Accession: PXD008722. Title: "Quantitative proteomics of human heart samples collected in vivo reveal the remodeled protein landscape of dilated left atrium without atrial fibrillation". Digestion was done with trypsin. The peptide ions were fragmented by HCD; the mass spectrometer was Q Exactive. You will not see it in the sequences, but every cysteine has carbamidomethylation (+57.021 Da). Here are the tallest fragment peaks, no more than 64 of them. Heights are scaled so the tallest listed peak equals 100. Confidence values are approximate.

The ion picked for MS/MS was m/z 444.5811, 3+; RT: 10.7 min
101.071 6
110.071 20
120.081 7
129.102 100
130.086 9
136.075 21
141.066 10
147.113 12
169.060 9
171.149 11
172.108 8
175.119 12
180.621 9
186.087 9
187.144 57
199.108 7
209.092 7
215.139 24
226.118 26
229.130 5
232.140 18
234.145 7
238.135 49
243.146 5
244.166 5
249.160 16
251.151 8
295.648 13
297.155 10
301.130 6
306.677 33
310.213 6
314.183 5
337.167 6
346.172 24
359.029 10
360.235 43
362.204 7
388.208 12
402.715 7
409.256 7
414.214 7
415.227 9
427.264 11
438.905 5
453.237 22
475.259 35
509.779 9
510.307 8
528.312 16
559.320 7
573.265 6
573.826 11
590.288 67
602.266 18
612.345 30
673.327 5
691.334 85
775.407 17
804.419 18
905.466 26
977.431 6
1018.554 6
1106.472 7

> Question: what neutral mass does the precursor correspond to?
1330.721 Da [(m/z − 1.00728) × 3].

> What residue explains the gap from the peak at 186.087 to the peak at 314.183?
The interval measures 128.096 and matches lysine (K), residue mass 128.095.

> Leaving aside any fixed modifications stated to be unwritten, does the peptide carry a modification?
Yes, the peptide is modified: deamidation on N8.

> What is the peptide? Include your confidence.
ANKITITN[Deamidated]DKGR - 0.99

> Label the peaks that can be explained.
169.060 b2-NH3, 172.108 y3-NH3 2+, 175.119 y1, 180.621 y3 2+, 186.087 b2, 187.144 IT-CO internal, 215.139 IT internal, 229.130 y4-H2O 2+, 232.140 y2, 238.135 y4 2+, 243.146 NK internal, 295.648 y5 2+, 297.155 b3-NH3, 314.183 b3, 337.167 y6-H2O 2+, 346.172 y6 2+, 360.235 y3, 402.715 y7 2+, 409.256 b4-H2O, 427.264 b4, 438.905 parent-NH3 3+, 453.237 y8 2+, 475.259 y4, 509.779 y9 2+, 510.307 b5-H2O, 528.312 b5, 573.265 y5-NH3, 573.826 y10 2+, 590.288 y5, 673.327 y6-H2O, 691.334 y6, 804.419 y7, 905.466 y8, 1018.554 y9

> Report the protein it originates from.
Heat shock 70 kDa protein 1A (HSPA1A, P0DMV8), residues 498 to 509; number of other genes with the same peptide: 1.

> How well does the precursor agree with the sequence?
Error in ppm: +0.7 (calculated m/z 444.5808).